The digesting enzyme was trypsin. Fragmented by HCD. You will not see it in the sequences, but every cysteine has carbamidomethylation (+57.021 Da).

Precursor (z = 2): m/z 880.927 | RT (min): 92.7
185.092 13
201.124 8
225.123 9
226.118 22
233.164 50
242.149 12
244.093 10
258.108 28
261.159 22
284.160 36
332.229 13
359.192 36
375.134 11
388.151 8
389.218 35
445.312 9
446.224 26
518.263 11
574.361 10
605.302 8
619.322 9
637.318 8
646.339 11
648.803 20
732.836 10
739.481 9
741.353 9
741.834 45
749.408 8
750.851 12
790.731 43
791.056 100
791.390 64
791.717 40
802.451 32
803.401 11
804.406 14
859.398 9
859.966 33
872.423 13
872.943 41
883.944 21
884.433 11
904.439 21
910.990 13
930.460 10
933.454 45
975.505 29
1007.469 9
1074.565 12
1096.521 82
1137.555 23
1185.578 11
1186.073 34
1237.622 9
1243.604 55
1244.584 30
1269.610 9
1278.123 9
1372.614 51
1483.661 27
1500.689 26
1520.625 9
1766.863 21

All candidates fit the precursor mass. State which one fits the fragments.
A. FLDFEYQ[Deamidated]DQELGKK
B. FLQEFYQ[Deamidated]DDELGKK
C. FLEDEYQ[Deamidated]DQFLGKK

FLQEFYQ[Deamidated]DDELGKK, listed as B. b and y ions matched: 6 for A, 13 for B and 5 for C.

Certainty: very strong, 99%
Annotation: 332.229: y3 +GKK, 445.312: y4 +L, 574.361: y5 +E, 804.406: y7 +DD, 933.454: y8 +Q[Deamidated], 1096.521: y9 +Y, 1243.604: y10 +F, 1372.614: y11 +E, 1500.689: y12 +Q, 750.851: y12++, 261.159: b2 +FL, 389.218: b3 +Q, 518.263: b4 +E, 1483.661: y12-NH3, 741.834: y12-H2O++, 233.164: a2, 872.423: precursor-NH3++